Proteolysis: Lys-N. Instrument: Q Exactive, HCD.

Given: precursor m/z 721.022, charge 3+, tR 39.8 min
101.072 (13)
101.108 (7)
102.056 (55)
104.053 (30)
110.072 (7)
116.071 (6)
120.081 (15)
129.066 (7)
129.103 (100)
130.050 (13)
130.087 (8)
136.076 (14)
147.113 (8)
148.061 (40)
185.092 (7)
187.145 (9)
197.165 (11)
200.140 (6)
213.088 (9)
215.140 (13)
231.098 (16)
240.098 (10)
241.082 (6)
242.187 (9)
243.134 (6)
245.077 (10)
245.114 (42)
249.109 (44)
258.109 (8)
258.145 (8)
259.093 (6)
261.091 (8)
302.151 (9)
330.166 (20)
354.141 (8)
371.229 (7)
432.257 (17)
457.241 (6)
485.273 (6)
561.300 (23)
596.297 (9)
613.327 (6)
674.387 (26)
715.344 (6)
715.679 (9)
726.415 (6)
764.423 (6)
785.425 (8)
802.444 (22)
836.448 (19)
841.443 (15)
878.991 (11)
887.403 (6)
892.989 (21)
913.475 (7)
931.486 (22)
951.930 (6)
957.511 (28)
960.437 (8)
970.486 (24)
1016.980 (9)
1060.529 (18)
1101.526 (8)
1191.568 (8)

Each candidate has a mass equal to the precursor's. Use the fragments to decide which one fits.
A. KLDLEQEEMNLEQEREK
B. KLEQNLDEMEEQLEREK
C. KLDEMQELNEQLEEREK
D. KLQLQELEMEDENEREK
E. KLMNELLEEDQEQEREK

Option: B; peptide: KLEQNLDEMEEQLEREK.

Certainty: 99%
Fragment assignments: 101.072 is Q immonium, 101.108 is a1, 102.056 is E immonium, 104.053 is M immonium, 129.103 is y1-18, 130.087 is y1-17, 147.113 is y1, 242.187 is b2, 258.145 is y2-18, 371.229 is b3, 432.257 is y3, 457.241 is y7-18^2+, 561.300 is y4, 613.327 is b5, 674.387 is y5, 715.344 is precursor-17^3+, 715.679 is precursor-17^3+ isotope, 726.415 is b6, 802.444 is y6, 841.443 is b7, 887.403 is y14-17^2+, 913.475 is y7-18, 931.486 is y7, 951.930 is y15-17^2+, 960.437 is y15^2+, 970.486 is b8, 1016.980 is y16^2+, 1060.529 is y8, 1101.526 is b9, 1191.568 is y9